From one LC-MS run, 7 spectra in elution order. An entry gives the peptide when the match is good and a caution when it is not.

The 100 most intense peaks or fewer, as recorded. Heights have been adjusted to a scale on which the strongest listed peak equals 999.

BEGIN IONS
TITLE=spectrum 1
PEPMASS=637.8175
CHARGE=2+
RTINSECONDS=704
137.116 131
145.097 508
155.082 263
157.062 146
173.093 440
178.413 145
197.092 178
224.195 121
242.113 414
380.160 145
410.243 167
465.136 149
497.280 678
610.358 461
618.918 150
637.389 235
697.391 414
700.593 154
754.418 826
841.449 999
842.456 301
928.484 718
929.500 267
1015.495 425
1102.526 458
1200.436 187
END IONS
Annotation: a2 at 145.097, b2-18 at 155.082, b2 at 173.093, b3-18 at 242.113, y4 at 410.243, y5 at 497.280, y6 at 610.358, y7 at 697.391, y8 at 754.418, y9 at 841.449, y9 isotope at 842.456, y10 at 928.484, y11 at 1015.495, y12 at 1102.526
Possible identities:
  ATSSSSGSLSATGR(+6) | confident, 99%
Mods: a heavy SILAC label on R14; Theoretical neutral mass: 1273.6206 Da; Bond coverage: 9 of 13; Source protein: Lamin-B2 (LMNB2, Q03252)

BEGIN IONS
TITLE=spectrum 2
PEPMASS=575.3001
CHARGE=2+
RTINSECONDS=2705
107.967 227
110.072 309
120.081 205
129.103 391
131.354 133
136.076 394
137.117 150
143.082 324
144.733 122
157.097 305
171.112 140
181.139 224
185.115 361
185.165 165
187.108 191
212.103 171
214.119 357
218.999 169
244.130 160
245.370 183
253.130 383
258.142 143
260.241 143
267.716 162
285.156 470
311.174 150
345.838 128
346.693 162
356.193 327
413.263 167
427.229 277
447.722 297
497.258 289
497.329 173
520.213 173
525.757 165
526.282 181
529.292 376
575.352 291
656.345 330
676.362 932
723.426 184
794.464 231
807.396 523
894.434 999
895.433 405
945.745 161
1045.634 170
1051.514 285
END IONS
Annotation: imm. H at 110.072, imm. F at 120.081, a2 at 129.103, b2 at 157.097, internal-VS at 187.108, internal-GVS at 244.130, y2 at 253.130, y7^2 at 447.722, y8^2 at 497.258, y9^2 at 525.757, y4 at 529.292, y5 at 676.362, y6 at 807.396, y7 at 894.434, y7 isotope at 895.433
Possible identities:
  VGVSMFNR(+6)PH | confident, 99%
Mods: a heavy SILAC label on R8; Theoretical neutral mass: 1148.5856 Da; Bond coverage: 7 of 9; Source protein: Transmembrane protein 14C (TMEM14C, Q9P0S9)

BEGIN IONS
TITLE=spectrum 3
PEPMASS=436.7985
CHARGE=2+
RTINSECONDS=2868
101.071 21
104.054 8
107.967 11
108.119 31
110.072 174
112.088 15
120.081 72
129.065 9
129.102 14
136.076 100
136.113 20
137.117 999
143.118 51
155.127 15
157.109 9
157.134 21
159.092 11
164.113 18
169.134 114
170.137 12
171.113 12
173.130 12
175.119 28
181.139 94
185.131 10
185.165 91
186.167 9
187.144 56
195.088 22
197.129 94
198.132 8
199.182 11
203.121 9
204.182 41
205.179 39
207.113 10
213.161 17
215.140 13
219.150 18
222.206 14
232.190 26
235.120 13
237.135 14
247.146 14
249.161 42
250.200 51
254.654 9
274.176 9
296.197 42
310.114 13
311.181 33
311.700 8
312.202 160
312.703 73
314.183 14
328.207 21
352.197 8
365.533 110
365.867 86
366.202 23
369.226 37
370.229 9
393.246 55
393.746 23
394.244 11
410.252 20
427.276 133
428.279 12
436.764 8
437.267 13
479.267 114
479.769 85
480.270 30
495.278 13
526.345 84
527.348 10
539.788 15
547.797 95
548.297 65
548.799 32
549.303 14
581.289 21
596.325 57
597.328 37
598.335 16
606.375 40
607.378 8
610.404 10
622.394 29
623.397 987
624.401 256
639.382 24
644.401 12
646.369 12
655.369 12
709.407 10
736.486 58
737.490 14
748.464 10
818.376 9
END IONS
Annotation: -
Possible identities: unknown

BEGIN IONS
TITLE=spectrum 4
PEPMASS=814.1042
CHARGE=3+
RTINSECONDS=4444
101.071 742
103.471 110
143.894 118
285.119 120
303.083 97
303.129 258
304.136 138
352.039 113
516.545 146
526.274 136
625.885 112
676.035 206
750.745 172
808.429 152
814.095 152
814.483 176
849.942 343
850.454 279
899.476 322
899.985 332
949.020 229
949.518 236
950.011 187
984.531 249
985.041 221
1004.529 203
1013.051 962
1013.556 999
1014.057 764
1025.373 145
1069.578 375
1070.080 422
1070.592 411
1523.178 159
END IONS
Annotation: imm. Q at 101.071, b3-18 at 285.119, b3 at 303.129, parent-17^3 at 808.429, parent^3 at 814.095, y14^2 at 849.942, y15^2 at 899.476, y15^2 isotope at 899.985, y16^2 at 949.020, y16^2 isotope at 949.518, y16^2 2nd isotope at 950.011, y17^2 at 984.531, y17^2 isotope at 985.041, y18-17^2 at 1004.529, y18^2 at 1013.051, y18^2 isotope at 1013.556, y18^2 2nd isotope at 1014.057, y19^2 at 1069.578, y19^2 isotope at 1070.080
Possible identities:
  SSQIGAVVSHQSSVIPDR(+6)EYLR(+6) | probable, 90%
Mods: a heavy SILAC label on R18 and a heavy SILAC label on R22; Theoretical neutral mass: 2439.2909 Da; Bond coverage: 6 of 21; Source protein: Pyridoxine-5'-phosphate oxidase (PNPO, Q9NVS9)

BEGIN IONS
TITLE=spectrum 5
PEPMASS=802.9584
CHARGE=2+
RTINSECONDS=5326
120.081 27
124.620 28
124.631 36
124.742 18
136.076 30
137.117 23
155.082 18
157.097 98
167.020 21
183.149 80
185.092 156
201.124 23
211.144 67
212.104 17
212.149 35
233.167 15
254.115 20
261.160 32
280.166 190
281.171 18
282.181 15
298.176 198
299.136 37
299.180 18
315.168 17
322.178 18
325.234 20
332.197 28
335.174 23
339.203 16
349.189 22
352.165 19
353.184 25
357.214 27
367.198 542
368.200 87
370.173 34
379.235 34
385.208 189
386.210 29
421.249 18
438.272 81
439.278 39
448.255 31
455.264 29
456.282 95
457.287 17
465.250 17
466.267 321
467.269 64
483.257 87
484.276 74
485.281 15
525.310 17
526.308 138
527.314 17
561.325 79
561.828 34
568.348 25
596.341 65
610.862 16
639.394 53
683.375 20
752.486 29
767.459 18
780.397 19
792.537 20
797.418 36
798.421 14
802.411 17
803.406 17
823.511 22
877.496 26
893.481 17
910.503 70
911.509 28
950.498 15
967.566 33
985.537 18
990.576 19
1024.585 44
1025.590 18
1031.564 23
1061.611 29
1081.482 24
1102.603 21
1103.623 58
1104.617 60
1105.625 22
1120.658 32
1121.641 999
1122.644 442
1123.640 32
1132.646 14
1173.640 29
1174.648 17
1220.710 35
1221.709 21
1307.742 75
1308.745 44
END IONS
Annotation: y1-18 at 137.117, internal-PG at 155.082, a2 at 157.097, internal-PI-28 at 183.149, b2 at 185.092, internal-IS at 201.124, internal-PI at 211.144, internal-PGG at 212.104, b3-18 at 280.166, b3-18 isotope at 281.171, b3 at 298.176, internal-PGGS at 299.136, b3 isotope at 299.180, internal-ISN at 315.168, y3 at 325.234, a4 at 357.214, b4-18 at 367.198, b4-18 isotope at 368.200, internal-PGGSA at 370.173, b4 at 385.208, b4 isotope at 386.210, a5 at 456.282, a5 isotope at 457.287, b5-18 at 466.267, b5-18 isotope at 467.269, internal-PGGSAL at 483.257, b5 at 484.276, b5 isotope at 485.281, y5 at 526.308, y5 isotope at 527.314, y12^2 at 561.325, y12^2 isotope at 561.828, y13^2 at 610.862, y6 at 639.394, y7 at 752.486, y8 at 823.511, y10 at 967.566, y11 at 1024.585, y11 isotope at 1025.590, b12-18 at 1061.611, y12-18 at 1103.623, y12-17 at 1104.617, y12-17 isotope at 1105.625, y12 at 1121.641, y12 isotope at 1122.644, y12 2nd isotope at 1123.640, y13 at 1220.710, y13 isotope at 1221.709, y14 at 1307.742, y14 isotope at 1308.745
Possible identities:
  SPISVPGGSALISNLGK(+8) | confident, 99%
Mods: a heavy SILAC label on K17; Theoretical neutral mass: 1603.9025 Da; Bond coverage: 11 of 16; Source protein: Host cell factor 1 (HCFC1, P51610)

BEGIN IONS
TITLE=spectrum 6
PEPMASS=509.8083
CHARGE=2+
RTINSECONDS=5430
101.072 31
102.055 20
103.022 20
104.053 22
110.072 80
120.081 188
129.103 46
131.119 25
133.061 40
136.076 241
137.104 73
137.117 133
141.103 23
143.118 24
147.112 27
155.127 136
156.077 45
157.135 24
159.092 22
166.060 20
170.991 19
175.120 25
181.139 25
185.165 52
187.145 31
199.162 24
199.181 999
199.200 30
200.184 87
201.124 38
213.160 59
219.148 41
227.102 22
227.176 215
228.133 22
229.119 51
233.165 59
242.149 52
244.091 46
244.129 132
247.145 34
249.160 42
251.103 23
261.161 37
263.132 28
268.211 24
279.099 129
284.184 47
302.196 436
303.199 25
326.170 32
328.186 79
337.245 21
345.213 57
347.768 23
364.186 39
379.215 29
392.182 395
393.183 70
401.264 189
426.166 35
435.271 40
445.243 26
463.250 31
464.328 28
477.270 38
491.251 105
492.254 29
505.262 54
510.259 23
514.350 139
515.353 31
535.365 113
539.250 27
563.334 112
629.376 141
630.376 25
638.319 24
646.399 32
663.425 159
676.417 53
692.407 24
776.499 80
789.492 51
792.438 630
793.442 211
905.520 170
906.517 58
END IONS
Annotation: imm. F at 120.081, imm. Y at 136.076, y1-18 at 137.117, y1 at 155.127, internal-IV-28 at 185.165, a2 at 199.181, a2 isotope at 200.184, internal-DI-28 at 201.124, internal-IV at 213.160, internal-VF-28 at 219.148, b2 at 227.176, internal-DI at 229.119, internal-VF at 247.145, internal-YD-28 at 251.103, internal-YD at 279.099, y2-18 at 284.184, y2 at 302.196, y2 isotope at 303.199, internal-DIV at 328.186, internal-LYD at 392.182, internal-LYD isotope at 393.183, y3 at 401.264, a4 at 477.270, internal-YDIV at 491.251, internal-YDIV isotope at 492.254, b4 at 505.262, y4 at 514.350, y4 isotope at 515.353, y5 at 629.376, y5 isotope at 630.376, y6 at 792.438, y6 isotope at 793.442, y7 at 905.520, y7 isotope at 906.517
Possible identities:
  LLYDIVFK(+8) | confident, 99%
Mods: a heavy SILAC label on K8; Theoretical neutral mass: 1017.5990 Da; Bond coverage: 7 of 7; Source protein: Nuclear autoantigen Sp-100 (SP100, P23497)

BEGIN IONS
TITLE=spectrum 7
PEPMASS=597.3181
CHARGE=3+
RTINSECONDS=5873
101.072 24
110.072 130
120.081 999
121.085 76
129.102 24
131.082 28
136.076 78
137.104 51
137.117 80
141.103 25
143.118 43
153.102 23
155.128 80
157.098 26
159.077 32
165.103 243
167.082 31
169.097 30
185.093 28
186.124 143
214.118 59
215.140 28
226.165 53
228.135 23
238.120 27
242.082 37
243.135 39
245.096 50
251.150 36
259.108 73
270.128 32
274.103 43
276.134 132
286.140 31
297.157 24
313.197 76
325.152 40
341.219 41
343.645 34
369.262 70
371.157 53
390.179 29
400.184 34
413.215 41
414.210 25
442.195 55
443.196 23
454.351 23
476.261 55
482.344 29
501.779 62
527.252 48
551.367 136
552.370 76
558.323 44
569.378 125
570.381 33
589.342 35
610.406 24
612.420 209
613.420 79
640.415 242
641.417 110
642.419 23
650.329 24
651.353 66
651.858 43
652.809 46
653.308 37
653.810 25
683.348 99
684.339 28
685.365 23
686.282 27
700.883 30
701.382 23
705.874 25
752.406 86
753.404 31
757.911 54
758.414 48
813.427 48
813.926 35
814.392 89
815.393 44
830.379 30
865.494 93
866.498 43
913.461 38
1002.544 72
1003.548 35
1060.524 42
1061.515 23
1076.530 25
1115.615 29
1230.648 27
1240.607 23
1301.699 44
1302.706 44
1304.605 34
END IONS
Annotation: imm. Q at 101.072, imm. H at 110.072, imm. F at 120.081, imm. F isotope at 121.085, internal-SA-28 at 131.082, imm. Y at 136.076, y1-18 at 137.117, y1 at 155.128, internal-SA at 159.077, internal-NV-28 at 186.124, internal-NV at 214.118, y2 at 226.165, internal-LH at 251.150, b2-17 at 259.108, b2 at 276.134, internal-VAD at 286.140, y3 at 313.197, b3 at 390.179, internal-NVAD at 400.184, internal-QNVA at 413.215, y4 at 476.261, y8^2 at 501.779, internal-YLYS at 527.252, y9^2 at 558.323, y5 at 589.342, y11^2 at 651.353, y11^2 isotope at 651.858, y12^2 at 700.883, y12^2 isotope at 701.382, y6 at 752.406, y6 isotope at 753.404, y13^2 at 757.911, y13^2 isotope at 758.414, y14-17^2 at 813.427, y14-17^2 isotope at 813.926, y7 at 865.494, y7 isotope at 866.498, y8 at 1002.544, y8 isotope at 1003.548, y9 at 1115.615, y10 at 1230.648, y11 at 1301.699, y11 isotope at 1302.706
Possible identities:
  FQNVADLHLYLYSAK(+8) | confident, 99%
Mods: a heavy SILAC label on K15; Theoretical neutral mass: 1788.9290 Da; Bond coverage: 13 of 14; Source protein: Glycine--tRNA ligase (GARS1, P41250)

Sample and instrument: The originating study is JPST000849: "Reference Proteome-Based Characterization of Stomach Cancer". The sample material stems from Homo sapiens. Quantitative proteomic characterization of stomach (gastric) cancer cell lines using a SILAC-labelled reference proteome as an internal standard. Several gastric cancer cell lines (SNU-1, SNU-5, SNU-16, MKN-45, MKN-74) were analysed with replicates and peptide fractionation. Gastric cancer cell lysates mixed with a heavy SILAC-labelled reference proteome, digested, peptides fractionated, and fractions analysed by LC-MS/MS on a Q Exactive. The enzyme used for digestion was trypsin. Instrument: Q Exactive; fragmentation: HCD.